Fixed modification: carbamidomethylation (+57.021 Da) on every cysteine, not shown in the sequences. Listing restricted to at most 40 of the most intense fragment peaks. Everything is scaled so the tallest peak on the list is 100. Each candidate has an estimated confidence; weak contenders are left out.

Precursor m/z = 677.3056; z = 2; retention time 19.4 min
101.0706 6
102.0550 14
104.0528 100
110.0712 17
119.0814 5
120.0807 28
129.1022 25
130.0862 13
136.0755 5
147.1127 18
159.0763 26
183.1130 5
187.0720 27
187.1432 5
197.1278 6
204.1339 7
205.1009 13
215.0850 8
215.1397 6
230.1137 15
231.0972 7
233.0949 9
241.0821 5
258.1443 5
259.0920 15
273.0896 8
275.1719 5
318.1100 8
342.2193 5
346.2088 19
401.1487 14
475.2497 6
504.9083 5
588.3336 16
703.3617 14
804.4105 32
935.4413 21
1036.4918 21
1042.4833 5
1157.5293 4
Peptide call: DAMTMTDLEAQK [99%]
PTMs: none
Molecular formula: C54H92N14O22S2
Theoretical neutral mass: 1352.5952 Da
Precursor mass error: +1.1 ppm
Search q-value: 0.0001
From protein: Protein translocase subunit SecD (secD, A0A7Z6SQ75)
Location: 207-218
Protein's organism: Helicobacter pylori
Neutral mass: 1352.597 Da
Residues whose order the peaks leave open: D1-A2
Fragment assignments:
ion	m/z
Imm-Q	101.07
Imm-E	102.06
Imm-M	104.05
y1-H2O	129.10
y1-NH3	130.09
y1	147.11
a2	159.08
b2	187.07
MT-CO internal	205.10
MT-H2O internal	215.09
MT internal	233.09
y2-NH3	258.14
y2	275.17
b3	318.11
y3	346.21
b4-H2O	401.15
y4	475.25
y5	588.33
y6	703.36
y7	804.41
y8	935.44
y9	1036.49

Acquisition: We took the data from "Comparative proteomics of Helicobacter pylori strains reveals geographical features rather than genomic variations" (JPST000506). Sample details: organism: Helicobacter pylori. The sample was digested using trypsin.